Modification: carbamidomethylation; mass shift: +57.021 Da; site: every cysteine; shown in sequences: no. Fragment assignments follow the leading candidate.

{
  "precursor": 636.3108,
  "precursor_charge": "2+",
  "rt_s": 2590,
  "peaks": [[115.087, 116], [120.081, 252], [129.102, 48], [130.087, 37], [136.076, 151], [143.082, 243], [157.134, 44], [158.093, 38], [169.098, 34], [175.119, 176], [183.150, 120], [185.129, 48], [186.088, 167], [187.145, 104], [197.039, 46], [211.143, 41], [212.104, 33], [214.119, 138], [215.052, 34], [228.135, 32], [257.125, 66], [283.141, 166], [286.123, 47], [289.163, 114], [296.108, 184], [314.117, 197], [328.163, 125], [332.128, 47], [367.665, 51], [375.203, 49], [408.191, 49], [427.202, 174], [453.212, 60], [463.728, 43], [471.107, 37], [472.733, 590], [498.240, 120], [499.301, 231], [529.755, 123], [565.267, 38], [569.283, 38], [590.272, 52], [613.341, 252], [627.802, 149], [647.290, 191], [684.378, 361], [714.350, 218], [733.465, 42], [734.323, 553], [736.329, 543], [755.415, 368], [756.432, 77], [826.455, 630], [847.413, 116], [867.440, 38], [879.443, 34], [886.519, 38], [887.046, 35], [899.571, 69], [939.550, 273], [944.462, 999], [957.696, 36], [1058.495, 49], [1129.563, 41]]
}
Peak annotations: [(175.119, "y1 +R"), (453.212, "y3 +YD"), (590.272, "y4 +H"), (647.290, "y5 +G"), (734.323, "y6 +S"), (367.665, "y6(2+)"), (847.413, "y7 +I"), (944.462, "y8 +P"), (472.733, "y8(2+)"), (1058.495, "y9 +N"), (529.755, "y9(2+)"), (565.267, "y10(2+) +A"), (143.082, "b2 +AA"), (214.119, "b3 +A"), (328.163, "b4 +N"), (158.093, "y1-17"), (463.728, "y8-18(2+)"), (408.191, "b5-17"), (115.087, "a2"), (627.802, "parent-17(2+)"), (183.150, "int(PI-28)"), (186.088, "int(AN)"), (211.143, "int(PI)"), (212.104, "int(NP)"), (257.125, "int(AAN)"), (283.141, "int(ANP)"), (136.076, "imm. Y")]
Shortlist:
1. AAANPISGHYDR	0.99
Mods: none
Calculated mass: 1270.6054 Da
Mass error: +1.3 ppm
From protein: DNA replication licensing factor MCM6 (MCM6, Q14566)
Residues: 501-512
Taxon: Homo sapiens
Order not shown by the fragments: Y10-D11

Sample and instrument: The sample analysed here came from Homo sapiens. Fragmented using HCD.